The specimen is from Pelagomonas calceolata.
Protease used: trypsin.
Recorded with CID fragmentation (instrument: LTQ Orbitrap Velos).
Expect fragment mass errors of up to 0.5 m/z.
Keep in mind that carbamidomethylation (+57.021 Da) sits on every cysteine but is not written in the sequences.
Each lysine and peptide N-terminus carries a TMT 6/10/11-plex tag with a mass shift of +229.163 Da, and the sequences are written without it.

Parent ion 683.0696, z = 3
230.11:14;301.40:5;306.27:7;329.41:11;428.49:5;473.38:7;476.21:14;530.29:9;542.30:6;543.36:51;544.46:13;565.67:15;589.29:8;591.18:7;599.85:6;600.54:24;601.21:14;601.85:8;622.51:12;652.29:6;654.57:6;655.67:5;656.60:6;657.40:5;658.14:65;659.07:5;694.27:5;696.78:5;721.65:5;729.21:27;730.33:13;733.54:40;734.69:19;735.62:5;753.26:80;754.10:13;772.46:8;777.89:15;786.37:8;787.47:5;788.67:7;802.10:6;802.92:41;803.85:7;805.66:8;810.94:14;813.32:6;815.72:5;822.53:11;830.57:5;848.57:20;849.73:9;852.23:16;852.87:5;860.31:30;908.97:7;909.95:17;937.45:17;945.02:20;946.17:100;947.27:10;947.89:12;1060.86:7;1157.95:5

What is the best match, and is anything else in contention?
VVDIAKDDAAFVLGR, almost certain, 99%

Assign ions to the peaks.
{"a1": 301.40, "b1": 329.41, "b2": 428.49, "y9-H2O++": 473.38, "b3": 543.36, "b3 M+1": 544.46, "b7++": 600.54, "b4": 656.60, "b8++": 658.14, "y11++": 696.78, "b10++": 729.21, "y7": 733.54, "y7 M+1": 734.69, "y12++": 753.26, "b11++": 802.92, "y13++": 810.94, "y8-H2O": 830.57, "y8": 848.57, "y8 M+1": 849.73, "b12++": 852.23, "y14++": 860.31, "b14++": 937.45}

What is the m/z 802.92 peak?
m/z 802.92 is labelled b11++, which refers to the first 11 residues (VVDIAKDDAAF), charge 2+.

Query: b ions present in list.
b1, b2, b3, b4, b7, b8, b10, b11, b12 and b14.

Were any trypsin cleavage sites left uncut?
Yes; the enzyme missed 1, after K6.